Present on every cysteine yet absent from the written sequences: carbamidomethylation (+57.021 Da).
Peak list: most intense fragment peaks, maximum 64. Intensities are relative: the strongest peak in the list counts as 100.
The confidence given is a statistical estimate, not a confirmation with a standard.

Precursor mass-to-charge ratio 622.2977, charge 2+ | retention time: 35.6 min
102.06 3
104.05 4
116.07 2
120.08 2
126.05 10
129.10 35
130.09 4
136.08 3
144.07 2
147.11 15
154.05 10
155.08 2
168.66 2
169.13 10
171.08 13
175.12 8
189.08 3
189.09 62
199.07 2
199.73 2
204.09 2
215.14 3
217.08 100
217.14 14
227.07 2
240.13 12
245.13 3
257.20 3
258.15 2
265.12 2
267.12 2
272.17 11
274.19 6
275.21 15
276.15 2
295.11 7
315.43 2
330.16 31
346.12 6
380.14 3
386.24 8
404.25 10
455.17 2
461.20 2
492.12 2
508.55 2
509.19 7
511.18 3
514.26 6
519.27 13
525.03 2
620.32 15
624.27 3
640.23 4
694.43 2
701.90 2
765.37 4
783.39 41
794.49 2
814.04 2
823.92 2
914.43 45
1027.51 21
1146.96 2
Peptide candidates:
* SEIMYTDEKK	0.99
Formula: C53H86N12O20S
Calculated monoisotopic mass: 1242.5802 Da
Precursor mass error: +0.5 ppm
Matched intensity: 81%
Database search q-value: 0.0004
Source protein: Lipocalin/cytosolic fatty-acid binding domain-containing protein (LOC100050100, A0A3Q2GS71)
Protein positions: 186-195
Taxon: Equus caballus
Order not fixed by the main ion series: S1-E2
Assignments: 102.06 is immonium E; 104.05 is immonium M; 129.10 is y1-H2O; 130.09 is y1-NH3; 136.08 is immonium Y; 147.11 is y1; 189.09 is a2; 199.07 is b2-H2O; 217.08 is b2; 217.14 is IM-CO internal; 240.13 is EK-H2O internal; 245.13 is IM internal; 257.20 is y2-H2O; 258.15 is EK internal; 265.12 is YT internal; 267.12 is MY-CO internal; 275.21 is y2; 295.11 is MY internal; 330.16 is b3; 346.12 is TDE internal; 380.14 is YTD internal; 386.24 is y3-H2O; 404.25 is y3; 461.20 is b4; 509.19 is YTDE internal; 511.18 is MYTD internal; 514.26 is y8(2+); 519.27 is y4; 620.32 is y5; 624.27 is b5; 765.37 is y6-H2O; 783.39 is y6; 914.43 is y7; 1027.51 is y8

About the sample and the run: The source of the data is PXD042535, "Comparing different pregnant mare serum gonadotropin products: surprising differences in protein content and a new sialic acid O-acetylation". The sample analysed here came from Equus caballus. Sample details: material: pregnant mare serum gonadotropin product; product: company D. The digest was prepared with trypsin. These spectra were measured on Q Exactive.